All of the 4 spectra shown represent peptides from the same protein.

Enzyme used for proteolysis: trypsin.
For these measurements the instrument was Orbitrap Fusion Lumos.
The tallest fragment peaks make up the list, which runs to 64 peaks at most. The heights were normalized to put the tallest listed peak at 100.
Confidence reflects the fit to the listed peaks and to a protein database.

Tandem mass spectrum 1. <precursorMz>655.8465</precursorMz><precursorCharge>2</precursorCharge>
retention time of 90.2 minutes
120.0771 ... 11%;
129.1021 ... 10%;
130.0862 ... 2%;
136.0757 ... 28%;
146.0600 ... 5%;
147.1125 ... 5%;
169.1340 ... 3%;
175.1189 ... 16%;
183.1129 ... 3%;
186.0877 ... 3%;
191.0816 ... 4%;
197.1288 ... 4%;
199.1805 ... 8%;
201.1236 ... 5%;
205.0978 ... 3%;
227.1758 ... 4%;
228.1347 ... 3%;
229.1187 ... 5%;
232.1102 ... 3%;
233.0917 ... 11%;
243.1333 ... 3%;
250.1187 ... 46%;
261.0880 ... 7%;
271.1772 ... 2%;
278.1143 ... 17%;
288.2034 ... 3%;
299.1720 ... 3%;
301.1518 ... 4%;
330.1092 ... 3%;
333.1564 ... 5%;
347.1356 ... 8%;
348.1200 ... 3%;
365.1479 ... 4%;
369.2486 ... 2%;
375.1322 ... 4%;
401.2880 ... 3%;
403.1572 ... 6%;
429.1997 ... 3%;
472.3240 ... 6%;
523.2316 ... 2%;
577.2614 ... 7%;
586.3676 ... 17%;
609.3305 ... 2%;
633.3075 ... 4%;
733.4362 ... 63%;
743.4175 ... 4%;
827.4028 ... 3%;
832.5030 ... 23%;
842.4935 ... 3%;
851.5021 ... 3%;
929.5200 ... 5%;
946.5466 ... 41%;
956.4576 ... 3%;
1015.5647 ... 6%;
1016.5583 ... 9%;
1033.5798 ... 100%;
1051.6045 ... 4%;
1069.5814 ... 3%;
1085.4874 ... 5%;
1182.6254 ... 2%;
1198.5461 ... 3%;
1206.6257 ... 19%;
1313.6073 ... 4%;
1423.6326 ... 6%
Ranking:
1) NYSNVFNALIR | firm
Peak annotations: 136.0757 imm Y, 175.1189 y1, 186.0877 int. NA, 199.1805 int. LI-CO, 227.1758 int. LI, 250.1187 a2, 261.0880 b2-NH3, 271.1772 y2-NH3, 278.1143 b2, 288.2034 y2, 299.1720 int. NAL, 301.1518 int. SNV, 333.1564 int. FNA, 347.1356 b3-H2O, 348.1200 b3-NH3, 365.1479 b3, 401.2880 y3, 472.3240 y4, 586.3676 y5, 733.4362 y6, 832.5030 y7, 929.5200 y8-NH3, 946.5466 y8, 1015.5647 y9-H2O, 1016.5583 y9-NH3, 1033.5798 y9

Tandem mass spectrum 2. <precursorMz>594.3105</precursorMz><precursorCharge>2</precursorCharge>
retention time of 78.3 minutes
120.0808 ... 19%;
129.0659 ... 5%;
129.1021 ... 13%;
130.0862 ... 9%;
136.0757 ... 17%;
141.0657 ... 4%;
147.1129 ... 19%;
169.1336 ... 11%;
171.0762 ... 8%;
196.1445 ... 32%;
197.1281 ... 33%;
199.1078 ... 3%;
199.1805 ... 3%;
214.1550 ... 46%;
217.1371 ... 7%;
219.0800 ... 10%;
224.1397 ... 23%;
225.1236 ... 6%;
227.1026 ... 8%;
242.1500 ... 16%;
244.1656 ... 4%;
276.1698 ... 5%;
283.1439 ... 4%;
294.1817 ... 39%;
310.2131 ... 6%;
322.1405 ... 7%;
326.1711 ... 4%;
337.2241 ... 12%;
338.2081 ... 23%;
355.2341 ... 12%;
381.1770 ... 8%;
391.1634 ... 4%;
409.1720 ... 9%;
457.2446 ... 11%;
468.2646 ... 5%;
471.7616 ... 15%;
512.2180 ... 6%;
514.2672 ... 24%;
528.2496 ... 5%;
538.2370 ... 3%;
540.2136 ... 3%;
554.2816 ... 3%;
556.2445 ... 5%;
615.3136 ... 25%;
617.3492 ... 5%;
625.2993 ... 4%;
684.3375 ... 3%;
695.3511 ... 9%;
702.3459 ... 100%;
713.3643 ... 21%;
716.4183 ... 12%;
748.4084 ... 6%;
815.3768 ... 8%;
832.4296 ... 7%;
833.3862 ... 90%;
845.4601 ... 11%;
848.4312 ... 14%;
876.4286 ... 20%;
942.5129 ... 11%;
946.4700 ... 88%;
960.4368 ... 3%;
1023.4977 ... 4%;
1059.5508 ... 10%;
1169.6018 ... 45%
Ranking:
1) QLLMSTGYFK | firm
Peak annotations: 120.0808 imm F, 129.1021 y1-H2O, 130.0862 y1-NH3, 136.0757 imm Y, 147.1129 y1, 214.1550 a2, 219.0800 int. MS, 224.1397 b2-H2O, 225.1236 b2-NH3, 242.1500 b2, 276.1698 y2-H2O, 294.1817 y2, 322.1405 int. TGY, 337.2241 b3-H2O, 338.2081 b3-NH3, 355.2341 b3, 409.1720 int. STGY, 457.2446 y3, 468.2646 b4-H2O, 514.2672 y4, 615.3136 y5, 684.3375 y6-H2O, 702.3459 y6, 713.3643 b7-H2O, 815.3768 y7-H2O, 833.3862 y7, 876.4286 b8-H2O, 946.4700 y8, 1023.4977 b9-H2O, 1059.5508 y9
Further peaks fit a co-eluting peptide: DMPEVVELEK (2+), giving 617.3492 y5, 716.4183 y6, 845.4601 y7, 942.5129 y8

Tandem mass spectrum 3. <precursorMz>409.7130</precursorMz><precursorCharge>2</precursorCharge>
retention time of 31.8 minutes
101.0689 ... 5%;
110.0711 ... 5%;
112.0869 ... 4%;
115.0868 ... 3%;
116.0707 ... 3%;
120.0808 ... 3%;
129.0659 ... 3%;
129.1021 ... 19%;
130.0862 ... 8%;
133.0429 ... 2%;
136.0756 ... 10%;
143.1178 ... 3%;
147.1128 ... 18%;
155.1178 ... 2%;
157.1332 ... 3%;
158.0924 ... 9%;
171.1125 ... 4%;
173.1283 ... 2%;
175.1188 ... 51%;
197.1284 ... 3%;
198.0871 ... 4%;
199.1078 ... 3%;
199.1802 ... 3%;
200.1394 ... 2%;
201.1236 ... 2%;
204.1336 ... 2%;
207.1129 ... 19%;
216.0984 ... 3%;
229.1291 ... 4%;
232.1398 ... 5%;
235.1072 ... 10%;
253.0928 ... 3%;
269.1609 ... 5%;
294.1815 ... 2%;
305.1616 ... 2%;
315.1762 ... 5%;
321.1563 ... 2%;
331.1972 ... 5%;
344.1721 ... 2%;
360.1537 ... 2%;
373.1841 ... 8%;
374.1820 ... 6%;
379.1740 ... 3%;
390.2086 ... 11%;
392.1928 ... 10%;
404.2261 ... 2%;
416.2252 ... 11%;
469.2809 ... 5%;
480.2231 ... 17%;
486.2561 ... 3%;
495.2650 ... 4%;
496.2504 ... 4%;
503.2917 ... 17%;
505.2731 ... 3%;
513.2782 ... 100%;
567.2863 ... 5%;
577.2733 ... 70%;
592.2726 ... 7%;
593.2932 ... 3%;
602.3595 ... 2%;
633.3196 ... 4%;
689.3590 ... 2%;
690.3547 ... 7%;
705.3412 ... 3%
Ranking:
1) GAIPTM(ox)GR | firm
Peak annotations: 101.0689 a2, 112.0869 imm R-NH3, 129.0659 b2, 158.0924 y1-NH3, 175.1188 y1, 232.1398 y2, 315.1762 y3-CH4SO, 379.1740 y3, 416.2252 y4-CH4SO, 480.2231 y4, 513.2782 y5-CH4SO, 577.2733 y5, 690.3547 y6

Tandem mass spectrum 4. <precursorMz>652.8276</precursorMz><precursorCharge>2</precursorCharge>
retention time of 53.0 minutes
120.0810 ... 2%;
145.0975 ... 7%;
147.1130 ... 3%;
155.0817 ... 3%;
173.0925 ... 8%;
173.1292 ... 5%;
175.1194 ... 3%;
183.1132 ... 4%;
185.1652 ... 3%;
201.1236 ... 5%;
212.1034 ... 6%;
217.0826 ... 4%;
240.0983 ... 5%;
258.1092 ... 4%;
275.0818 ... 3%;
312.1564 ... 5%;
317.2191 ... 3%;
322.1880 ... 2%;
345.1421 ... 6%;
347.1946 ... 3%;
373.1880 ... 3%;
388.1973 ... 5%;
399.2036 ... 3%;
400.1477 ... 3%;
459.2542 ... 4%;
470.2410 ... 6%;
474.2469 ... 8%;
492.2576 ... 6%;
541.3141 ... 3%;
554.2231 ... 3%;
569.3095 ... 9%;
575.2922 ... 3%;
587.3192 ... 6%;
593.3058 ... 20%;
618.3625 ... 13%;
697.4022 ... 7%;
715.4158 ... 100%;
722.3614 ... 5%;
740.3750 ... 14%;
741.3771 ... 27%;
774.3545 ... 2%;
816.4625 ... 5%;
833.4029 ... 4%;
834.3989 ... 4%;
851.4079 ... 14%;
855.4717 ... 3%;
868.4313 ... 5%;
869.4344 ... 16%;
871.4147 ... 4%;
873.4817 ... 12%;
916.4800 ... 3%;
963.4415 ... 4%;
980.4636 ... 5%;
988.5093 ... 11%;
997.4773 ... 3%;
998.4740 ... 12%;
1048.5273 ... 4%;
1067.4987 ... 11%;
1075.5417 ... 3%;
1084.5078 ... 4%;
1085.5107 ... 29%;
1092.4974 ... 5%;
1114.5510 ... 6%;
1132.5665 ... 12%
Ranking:
1) ATGSDGTPPGFAVK | firm
Peak annotations: 120.0810 imm F, 145.0975 a2, 147.1130 y1, 155.0817 b2-H2O, 173.0925 b2, 212.1034 b3-H2O, 317.2191 y3, 373.1880 int. PGFA, 399.2036 int. PPGF, 470.2410 int. PPGFA, 569.3095 int. PPGFAV, 618.3625 y6, 715.4158 y7, 816.4625 y8, 855.4717 y9-H2O, 873.4817 y9, 988.5093 y10, 1075.5417 y11, 1114.5510 y12-H2O, 1132.5665 y12

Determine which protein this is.
Mitochondrial 2-oxoglutarate/malate carrier protein (g.40966, A0A1B6FLT0, Cuerna arida).

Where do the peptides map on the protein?
ATGSDGTPPGFAVK (98-111), NYSNVFNALIR (149-159), GAIPTMGR (172-179), QLLMSTGYFK (196-205).

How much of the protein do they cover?
covered=43; length=311 residues; coverage=14%